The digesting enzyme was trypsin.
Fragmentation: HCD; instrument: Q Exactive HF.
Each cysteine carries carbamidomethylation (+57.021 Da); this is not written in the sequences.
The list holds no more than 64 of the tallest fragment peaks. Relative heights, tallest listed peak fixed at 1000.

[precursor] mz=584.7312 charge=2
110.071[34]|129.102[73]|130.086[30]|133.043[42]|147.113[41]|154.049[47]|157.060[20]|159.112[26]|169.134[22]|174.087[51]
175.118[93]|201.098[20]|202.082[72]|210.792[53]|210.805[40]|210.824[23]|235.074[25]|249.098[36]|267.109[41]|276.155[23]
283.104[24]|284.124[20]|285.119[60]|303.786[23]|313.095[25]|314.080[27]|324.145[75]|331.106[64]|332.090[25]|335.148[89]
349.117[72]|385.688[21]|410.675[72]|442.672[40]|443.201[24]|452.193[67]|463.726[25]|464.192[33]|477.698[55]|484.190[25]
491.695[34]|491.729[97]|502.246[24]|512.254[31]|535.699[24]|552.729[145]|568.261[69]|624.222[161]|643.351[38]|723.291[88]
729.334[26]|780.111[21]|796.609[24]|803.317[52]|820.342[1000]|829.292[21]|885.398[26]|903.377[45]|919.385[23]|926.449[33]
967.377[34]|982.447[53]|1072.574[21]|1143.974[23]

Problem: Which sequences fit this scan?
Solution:
1. NSM[Oxidation]PVCECR, probability 0.99

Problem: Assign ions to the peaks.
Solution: [(820.342, "y6"), (624.222, "y4"), (552.729, "precursor-64^2"), (175.118, "y1"), (335.148, "y2"), (723.291, "y5"), (202.082, "b2"), (410.675, "y6^2"), (349.117, "b3"), (452.193, "y7-64^2"), (331.106, "b3-18"), (285.119, "b3-64"), (803.317, "y6-17"), (174.087, "a2"), (903.377, "y7-64"), (133.043, "imm. C(cam)"), (967.377, "y7"), (464.192, "y3"), (332.090, "b3-17"), (484.190, "y7^2"), (235.074, "internal SM[Oxidation]")]

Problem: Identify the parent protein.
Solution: Neurogenic locus notch homolog protein 1-like isoform X1 (LOC116305499, A0A6P8IW82, Actinia tenebrosa), residues 1306 to 1314.

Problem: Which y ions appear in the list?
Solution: y1, y2, y3, y4, y5, y6 and y7.